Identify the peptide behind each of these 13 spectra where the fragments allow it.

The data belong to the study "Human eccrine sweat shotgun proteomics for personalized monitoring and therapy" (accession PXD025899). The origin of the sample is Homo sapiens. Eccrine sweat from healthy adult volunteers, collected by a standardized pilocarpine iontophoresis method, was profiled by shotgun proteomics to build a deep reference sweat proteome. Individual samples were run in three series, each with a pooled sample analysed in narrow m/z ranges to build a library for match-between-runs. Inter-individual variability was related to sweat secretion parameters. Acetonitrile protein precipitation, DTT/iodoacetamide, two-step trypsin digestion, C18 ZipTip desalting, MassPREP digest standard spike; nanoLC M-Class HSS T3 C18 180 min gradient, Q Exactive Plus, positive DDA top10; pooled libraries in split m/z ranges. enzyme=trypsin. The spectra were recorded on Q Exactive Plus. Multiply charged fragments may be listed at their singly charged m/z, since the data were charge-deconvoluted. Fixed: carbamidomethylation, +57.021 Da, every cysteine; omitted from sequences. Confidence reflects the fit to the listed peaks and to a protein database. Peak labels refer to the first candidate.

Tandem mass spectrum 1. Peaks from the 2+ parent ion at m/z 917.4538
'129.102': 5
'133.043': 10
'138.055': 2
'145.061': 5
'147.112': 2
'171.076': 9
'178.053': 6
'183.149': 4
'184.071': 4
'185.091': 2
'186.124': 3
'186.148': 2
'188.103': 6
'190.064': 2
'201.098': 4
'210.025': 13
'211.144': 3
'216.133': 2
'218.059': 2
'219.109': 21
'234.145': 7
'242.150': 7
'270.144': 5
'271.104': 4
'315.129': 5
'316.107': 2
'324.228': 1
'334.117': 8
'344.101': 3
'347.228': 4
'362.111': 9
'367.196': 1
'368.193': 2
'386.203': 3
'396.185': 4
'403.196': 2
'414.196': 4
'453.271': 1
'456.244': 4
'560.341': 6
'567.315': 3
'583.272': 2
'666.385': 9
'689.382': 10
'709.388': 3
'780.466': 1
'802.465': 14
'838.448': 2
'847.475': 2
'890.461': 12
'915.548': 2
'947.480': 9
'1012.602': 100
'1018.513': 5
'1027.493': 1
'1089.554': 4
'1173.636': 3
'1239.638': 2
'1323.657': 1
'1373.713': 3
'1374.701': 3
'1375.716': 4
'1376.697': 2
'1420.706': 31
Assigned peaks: y1 (147.112), y2 (234.145), y5 (567.315), y6 (666.385), y13 (1420.706), b5 (414.196), y1-H2O (129.102), y2-H2O (216.133), b5-H2O (396.185), a5 (386.203)
Potential peptides:
* VADGAGLPGEDWVFVSSK	likely, 75%
Measured neutral mass: 1832.893 Da

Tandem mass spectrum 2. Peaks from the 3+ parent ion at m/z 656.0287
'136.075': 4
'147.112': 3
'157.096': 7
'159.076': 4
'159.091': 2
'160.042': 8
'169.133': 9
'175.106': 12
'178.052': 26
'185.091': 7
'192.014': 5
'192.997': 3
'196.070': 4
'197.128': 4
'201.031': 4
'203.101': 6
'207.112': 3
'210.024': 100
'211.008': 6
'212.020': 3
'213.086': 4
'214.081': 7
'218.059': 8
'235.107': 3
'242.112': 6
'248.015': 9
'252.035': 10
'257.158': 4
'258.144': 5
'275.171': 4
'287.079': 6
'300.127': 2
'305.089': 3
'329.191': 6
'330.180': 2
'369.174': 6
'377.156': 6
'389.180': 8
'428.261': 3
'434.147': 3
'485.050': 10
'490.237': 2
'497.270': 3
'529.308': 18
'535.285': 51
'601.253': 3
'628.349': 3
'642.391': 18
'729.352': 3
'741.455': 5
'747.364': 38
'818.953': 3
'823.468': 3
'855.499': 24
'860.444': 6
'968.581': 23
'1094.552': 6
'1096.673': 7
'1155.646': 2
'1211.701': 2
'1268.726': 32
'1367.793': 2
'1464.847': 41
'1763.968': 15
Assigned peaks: y3 (329.191), y4 (428.261), y5 (529.308), y6 (642.391), y7 (741.455), y8 (855.499), y9 (968.581), y10 (1096.673), y11 (1211.701), y12 (1268.726), y13 (1367.793), y14 (1464.847), y18 (1763.968), b2 (203.101), b2-H2O (185.091), b3-H2O (242.112), b12-NH3 (1094.552), a2 (175.106), internal TVG (258.144), internal GAGN (300.127), internal PVGD (369.174), internal PVGDK (497.270)
Potential peptides:
* TTGAGNPVGDKLNVITVGPR	near certain, 99%
Elemental formula: C84H144N26O28 | Monoisotopic mass: 1965.0643 Da | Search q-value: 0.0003 | Measured neutral mass: 1965.064 Da | Specificity: one end was not made by the enzyme

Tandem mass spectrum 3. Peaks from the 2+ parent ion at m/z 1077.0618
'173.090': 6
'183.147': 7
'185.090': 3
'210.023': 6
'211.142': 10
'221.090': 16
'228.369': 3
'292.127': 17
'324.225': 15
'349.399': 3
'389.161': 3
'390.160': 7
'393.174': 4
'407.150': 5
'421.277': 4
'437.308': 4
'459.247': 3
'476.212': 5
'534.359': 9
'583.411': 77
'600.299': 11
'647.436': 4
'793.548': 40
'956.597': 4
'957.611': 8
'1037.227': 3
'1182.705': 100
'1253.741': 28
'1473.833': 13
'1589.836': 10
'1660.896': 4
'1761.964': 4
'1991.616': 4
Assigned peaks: y5 (583.411), y7 (793.548), y10 (1182.705), y11 (1253.741), y13 (1473.833), b2 (221.090), b3 (292.127), b4 (393.174), b5-H2O (476.212), internal AT (173.090), internal PL-CO (183.147), internal PL (211.142), internal LPL (324.225), internal TTAD (389.161), internal PEY (390.160), internal PLPL (421.277), internal LPLI (437.308), internal PLPLI (534.359), internal PEYPL (600.299)
Potential peptides:
* GYATTADGYAPEYPLPLIIK	very likely, 90%
Elemental formula: C102H153N21O30 | Monoisotopic mass: 2152.1092 Da | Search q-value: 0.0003 | Measured neutral mass: 2152.109 Da | Specificity: one end was not made by the enzyme

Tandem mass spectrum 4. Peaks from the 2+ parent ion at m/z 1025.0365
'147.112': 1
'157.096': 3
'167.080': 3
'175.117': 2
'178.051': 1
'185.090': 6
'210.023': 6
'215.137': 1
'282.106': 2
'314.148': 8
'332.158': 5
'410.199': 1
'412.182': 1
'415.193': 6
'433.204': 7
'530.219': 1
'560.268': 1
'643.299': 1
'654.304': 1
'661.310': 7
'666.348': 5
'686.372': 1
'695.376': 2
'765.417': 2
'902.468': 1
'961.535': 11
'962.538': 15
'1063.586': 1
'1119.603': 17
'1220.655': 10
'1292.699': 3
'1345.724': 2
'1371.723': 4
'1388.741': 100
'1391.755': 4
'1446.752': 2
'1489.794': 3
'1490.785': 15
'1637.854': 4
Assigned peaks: y1 (175.117), y6 (666.348), y7 (765.417), y9 (961.535), y11 (1119.603), y12 (1220.655), y14 (1388.741), y15 (1489.794), b5 (560.268), b6 (661.310), y14-NH3 (1371.723), y14-NH3++ (686.372), y18-NH3++ (902.468), b6-H2O (643.299), internal VG (157.096), internal PS-H2O (167.080), internal PS (185.090), internal LT (215.137), internal PSF-H2O (314.148), internal PSF (332.158), internal PSFT (433.204)
Potential peptides:
* LDPSFTPATGTPVVGGLTYR	very likely, 90%
Elemental formula: C93H145N23O29 | Monoisotopic mass: 2048.0579 Da | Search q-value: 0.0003 | Measured neutral mass: 2048.058 Da | Specificity: one end was not made by the enzyme

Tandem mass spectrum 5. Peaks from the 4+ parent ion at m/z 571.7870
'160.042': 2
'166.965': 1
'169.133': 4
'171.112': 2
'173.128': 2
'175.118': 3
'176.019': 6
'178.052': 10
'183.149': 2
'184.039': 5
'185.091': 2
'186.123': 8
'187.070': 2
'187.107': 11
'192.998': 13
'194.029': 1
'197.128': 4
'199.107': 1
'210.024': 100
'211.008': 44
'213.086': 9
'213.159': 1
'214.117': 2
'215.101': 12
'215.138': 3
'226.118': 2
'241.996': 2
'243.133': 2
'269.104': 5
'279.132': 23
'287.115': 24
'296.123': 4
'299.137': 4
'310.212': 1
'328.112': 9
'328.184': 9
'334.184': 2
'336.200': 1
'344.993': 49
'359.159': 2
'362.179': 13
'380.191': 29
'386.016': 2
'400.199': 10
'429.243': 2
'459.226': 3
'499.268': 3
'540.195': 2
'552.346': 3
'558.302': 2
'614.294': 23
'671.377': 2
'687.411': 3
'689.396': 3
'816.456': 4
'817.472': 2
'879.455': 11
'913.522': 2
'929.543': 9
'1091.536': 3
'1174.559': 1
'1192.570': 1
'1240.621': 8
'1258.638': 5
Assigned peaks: y2 (287.115), y3 (400.199), y4 (499.268), y5 (614.294), b2 (243.133), b3 (380.191), b6 (689.396), b11 (1258.638), y2-H2O (269.104), b3-H2O (362.179), b5-H2O (558.302), b8-H2O (913.522), b11-H2O (1240.621), a2 (215.138), internal PVL (310.212), internal PDD (328.112), internal DVI (328.184), internal HPV (334.184), internal DVIM (459.226), internal PDDPD (540.195), internal PVLKN (552.346)
Potential peptides:
* ELHPVLKNPDDPDTVDVIMH	very likely, 90%
Elemental formula: C100H158N26O33S | Monoisotopic mass: 2283.1205 Da | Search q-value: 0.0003 | Measured neutral mass: 2283.119 Da | Specificity: one end was not made by the enzyme

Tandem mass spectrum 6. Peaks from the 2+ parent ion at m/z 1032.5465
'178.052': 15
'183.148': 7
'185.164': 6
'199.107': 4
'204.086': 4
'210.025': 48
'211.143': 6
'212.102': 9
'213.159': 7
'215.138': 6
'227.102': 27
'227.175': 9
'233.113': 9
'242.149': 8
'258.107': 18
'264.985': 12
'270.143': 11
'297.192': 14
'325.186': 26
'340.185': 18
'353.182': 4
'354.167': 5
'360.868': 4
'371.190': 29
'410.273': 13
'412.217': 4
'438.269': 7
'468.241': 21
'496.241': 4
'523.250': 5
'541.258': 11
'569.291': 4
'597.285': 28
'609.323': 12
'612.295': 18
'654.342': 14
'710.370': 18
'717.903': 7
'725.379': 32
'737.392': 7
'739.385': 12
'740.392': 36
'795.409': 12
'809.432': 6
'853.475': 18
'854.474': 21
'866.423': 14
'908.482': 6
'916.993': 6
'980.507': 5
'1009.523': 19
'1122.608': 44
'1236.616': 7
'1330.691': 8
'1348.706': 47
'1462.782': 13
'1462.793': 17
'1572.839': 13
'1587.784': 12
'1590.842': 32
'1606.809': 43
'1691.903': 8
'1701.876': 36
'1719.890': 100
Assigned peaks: y2 (233.113), b2 (211.143), b4 (325.186), b5 (438.269), b7 (654.342), b8 (725.379), b9 (853.475), b12 (1122.608), b14 (1348.706), b14-H2O (1330.691), b17-NH3 (1701.876), a2 (183.148), a4 (297.192), a5 (410.273), internal PGG (212.102), internal PAT (270.143), internal PEI (340.185), internal EIQ-H2O (353.182), internal EIQ (371.190), internal PGGLS (412.217), internal PEIQ (468.241), internal PATPE (496.241), internal PGGLSE (541.258), internal PEIQE (597.285), internal PATPEI (609.323), internal PEIQEI (710.370)
Potential peptides:
* IPGGLSEAKPATPEIQEIVD	very likely, 90%
Elemental formula: C91H150N22O32 | Monoisotopic mass: 2063.0787 Da | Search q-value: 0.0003 | Measured neutral mass: 2063.078 Da | Specificity: one end was not made by the enzyme

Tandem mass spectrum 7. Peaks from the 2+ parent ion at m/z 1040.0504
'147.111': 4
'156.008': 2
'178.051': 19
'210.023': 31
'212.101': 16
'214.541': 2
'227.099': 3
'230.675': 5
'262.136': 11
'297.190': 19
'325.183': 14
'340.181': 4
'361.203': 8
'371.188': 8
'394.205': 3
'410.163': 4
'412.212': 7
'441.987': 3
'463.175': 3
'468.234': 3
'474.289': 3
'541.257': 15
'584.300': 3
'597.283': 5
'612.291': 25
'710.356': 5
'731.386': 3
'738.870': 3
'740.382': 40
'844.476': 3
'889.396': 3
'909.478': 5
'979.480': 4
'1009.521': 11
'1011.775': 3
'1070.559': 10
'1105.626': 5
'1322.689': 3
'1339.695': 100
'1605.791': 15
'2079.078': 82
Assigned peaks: y1 (147.111), y2 (262.136), y3 (361.203), y4 (474.289), y6 (731.386), y7 (844.476), y9 (1070.559), y12 (1339.695), b3 (212.101), b4 (325.183), b5 (412.212), b6 (541.257), b7 (612.291), b8 (740.382), b11 (1009.521), b15++ (738.870), b16 (1605.791), b18++ (909.478), b5-H2O (394.205), a4 (297.190), a7 (584.300), prec (2079.078), internal PE (227.099), internal PEI (340.181), internal EIQ (371.188), internal PEIQE (597.283)
Potential peptides:
* PGGLSEAKPATPEIQEIVDK	near certain, 99%
Elemental formula: C91H151N23O32 | Monoisotopic mass: 2078.0895 Da | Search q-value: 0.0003 | Measured neutral mass: 2078.086 Da | Specificity: one end was not made by the enzyme

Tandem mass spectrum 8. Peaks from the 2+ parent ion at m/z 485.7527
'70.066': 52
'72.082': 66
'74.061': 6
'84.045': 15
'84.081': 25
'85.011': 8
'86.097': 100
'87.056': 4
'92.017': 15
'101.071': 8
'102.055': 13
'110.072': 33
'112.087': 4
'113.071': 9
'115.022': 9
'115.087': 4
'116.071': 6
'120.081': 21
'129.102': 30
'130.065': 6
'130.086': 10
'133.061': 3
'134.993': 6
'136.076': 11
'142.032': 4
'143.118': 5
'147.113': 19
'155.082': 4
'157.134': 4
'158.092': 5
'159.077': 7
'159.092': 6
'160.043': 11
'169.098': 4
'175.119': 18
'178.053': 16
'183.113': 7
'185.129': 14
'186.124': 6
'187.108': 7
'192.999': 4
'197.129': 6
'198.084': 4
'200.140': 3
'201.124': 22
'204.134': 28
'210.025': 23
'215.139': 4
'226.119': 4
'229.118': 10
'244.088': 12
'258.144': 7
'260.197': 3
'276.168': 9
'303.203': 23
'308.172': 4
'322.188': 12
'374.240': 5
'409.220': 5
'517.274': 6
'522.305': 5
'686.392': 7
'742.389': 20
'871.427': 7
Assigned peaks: y1 (175.119), y3 (409.220), y4 (522.305), y6 (742.389), y7 (871.427), b2 (229.118), y1-NH3 (158.092), a2 (201.124), a3 (258.144), imm V (72.082), imm E-H2O (84.045), imm L/I (86.097), imm E (102.055), imm R-NH3 (112.087), imm Y (136.076)
Potential peptides:
* VEGYIAYR	likely, 75%
Measured neutral mass: 969.491 Da

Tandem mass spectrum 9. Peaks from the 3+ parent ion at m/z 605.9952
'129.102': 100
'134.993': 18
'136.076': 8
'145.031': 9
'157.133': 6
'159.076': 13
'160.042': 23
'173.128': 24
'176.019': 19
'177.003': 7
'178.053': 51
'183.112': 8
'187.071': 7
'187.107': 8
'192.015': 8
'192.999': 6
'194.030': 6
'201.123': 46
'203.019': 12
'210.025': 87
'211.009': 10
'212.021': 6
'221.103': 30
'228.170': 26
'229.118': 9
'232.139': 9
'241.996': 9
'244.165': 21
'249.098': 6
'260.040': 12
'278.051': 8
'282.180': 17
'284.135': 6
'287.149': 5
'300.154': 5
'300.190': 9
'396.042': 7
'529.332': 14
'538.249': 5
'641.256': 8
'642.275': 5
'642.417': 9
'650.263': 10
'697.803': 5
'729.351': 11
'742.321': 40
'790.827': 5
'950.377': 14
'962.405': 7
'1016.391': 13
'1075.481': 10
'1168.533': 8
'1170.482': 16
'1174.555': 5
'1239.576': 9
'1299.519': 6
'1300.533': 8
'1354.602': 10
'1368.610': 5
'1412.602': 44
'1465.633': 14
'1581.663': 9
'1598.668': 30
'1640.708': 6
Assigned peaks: y2 (244.165), y5 (529.332), y6 (642.417), b2 (201.123), b10 (1075.481), b10++ (538.249), b11 (1174.555), b2-H2O (183.112), a2 (173.128)
Potential peptides:
* ISTDKETNEGVLSVVKP	very likely, 85%
Elemental formula: C78H134N20O29 | Monoisotopic mass: 1814.9626 Da | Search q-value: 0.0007 | Measured neutral mass: 1814.964 Da | Specificity: one end was not made by the enzyme

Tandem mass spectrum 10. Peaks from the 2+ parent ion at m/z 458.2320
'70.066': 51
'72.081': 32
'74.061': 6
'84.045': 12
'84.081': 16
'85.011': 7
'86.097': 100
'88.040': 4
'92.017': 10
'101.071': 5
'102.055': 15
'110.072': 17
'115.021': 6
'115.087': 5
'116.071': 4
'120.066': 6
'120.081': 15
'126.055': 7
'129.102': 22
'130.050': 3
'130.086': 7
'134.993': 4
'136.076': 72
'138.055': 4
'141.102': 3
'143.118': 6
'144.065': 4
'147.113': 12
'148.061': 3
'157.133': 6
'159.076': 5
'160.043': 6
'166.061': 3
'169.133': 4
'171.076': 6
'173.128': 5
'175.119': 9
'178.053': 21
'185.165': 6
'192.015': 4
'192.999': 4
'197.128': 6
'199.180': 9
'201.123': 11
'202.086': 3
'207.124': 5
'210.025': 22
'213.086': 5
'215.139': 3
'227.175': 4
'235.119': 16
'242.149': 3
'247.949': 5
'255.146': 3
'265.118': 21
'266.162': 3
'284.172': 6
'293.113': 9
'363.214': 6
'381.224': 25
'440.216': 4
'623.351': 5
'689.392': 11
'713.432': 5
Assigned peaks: y1 (147.113), y2 (284.172), y3 (381.224), y5 (623.351), b2 (293.113), y1-H2O (129.102), y1-NH3 (130.086), y2-H2O (266.162), y3-H2O (363.214), a2 (265.118), internal PH-CO (207.124), internal PH (235.119), imm P (70.066), imm E-H2O (84.045), imm K-NH3 (84.081), imm L/I (86.097), imm E (102.055), imm H (110.072), imm Y (136.076)
Potential peptides:
* YELEPHK	long shot, 30%
Measured neutral mass: 914.449 Da

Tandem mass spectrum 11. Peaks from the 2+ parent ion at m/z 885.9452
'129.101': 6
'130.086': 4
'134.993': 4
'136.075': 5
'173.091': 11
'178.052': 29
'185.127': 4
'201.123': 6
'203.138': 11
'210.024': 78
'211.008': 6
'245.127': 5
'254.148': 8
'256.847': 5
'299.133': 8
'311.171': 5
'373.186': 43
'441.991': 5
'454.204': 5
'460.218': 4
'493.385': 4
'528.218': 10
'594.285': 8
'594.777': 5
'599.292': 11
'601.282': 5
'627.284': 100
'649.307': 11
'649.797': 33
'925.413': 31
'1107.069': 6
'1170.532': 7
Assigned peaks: y2 (203.138), b5 (528.218), b6 (627.284), b9 (925.413), y2-H2O (185.127), b9-H2O++ (454.204), a6 (599.292), internal PNS (299.133), internal VPN (311.171), internal PFQ (373.186), internal SPFQ (460.218)
Potential peptides:
* FGGEHVPNSPFQVTALA	very likely, 90%
Elemental formula: C81H119N21O24 | Monoisotopic mass: 1769.8737 Da | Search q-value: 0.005 | Measured neutral mass: 1769.876 Da | Specificity: one end was not made by the enzyme

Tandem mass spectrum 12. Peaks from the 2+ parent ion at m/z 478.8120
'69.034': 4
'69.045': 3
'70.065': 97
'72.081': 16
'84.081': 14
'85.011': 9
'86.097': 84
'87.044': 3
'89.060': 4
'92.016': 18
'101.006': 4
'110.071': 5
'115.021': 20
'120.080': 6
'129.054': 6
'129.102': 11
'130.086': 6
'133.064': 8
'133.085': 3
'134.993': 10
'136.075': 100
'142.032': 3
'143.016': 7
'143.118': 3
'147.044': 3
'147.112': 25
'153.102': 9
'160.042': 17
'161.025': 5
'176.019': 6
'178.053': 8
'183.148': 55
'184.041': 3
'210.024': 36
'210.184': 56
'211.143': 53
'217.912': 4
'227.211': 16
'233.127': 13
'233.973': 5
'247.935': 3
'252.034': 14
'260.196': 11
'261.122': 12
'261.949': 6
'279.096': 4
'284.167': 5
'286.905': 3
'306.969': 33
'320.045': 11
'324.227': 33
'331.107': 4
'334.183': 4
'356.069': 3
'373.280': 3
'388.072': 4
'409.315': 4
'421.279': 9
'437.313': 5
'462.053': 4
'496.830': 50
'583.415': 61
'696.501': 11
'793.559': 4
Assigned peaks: y1 (147.112), y2 (260.196), y3 (373.280), y5 (583.415), y6 (696.501), y7 (793.559), b2 (261.122), y1-H2O (129.102), y1-NH3 (130.086), a2 (233.127), internal PL-CO (183.148), internal PL (211.143), internal LPL (324.227), internal PLPL (421.279), internal LPLI (437.313), imm P (70.065), imm K-NH3 (84.081), imm L/I (86.097), imm Y (136.075)
Potential peptides:
* YPLPLIIK	near certain, 99%
Elemental formula: C49H81N9O10 | Monoisotopic mass: 955.6106 Da | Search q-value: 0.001 | Measured neutral mass: 955.609 Da | Specificity: one end was not made by the enzyme

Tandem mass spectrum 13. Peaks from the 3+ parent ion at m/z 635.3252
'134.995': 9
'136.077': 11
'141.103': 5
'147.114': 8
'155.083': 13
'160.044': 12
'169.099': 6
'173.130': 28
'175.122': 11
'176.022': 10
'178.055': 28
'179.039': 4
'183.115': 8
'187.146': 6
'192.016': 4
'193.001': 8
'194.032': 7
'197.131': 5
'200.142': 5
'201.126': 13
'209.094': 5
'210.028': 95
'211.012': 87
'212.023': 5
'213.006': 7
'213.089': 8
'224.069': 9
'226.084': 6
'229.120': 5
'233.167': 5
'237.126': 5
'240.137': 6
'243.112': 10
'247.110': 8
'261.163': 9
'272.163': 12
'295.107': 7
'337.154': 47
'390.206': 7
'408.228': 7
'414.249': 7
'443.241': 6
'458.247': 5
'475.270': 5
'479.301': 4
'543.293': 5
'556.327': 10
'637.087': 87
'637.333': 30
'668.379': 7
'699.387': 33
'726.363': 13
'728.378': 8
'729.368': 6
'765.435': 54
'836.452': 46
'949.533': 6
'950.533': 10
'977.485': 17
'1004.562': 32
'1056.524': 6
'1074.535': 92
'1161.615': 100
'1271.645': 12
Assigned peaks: y1 (175.122), y4 (414.249), y5 (543.293), y7 (699.387), y8 (836.452), y9 (949.533), y9++ (475.270), y11 (1161.615), b2 (201.126), b2-H2O (183.115), a2 (173.130), internal APA (240.137)
Potential peptides:
* SLNQNSVPDIHGVEAPAR	very likely, 90%
Elemental formula: C80H130N26O28 | Monoisotopic mass: 1902.9548 Da | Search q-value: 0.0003 | Measured neutral mass: 1902.954 Da | Specificity: one end was not made by the enzyme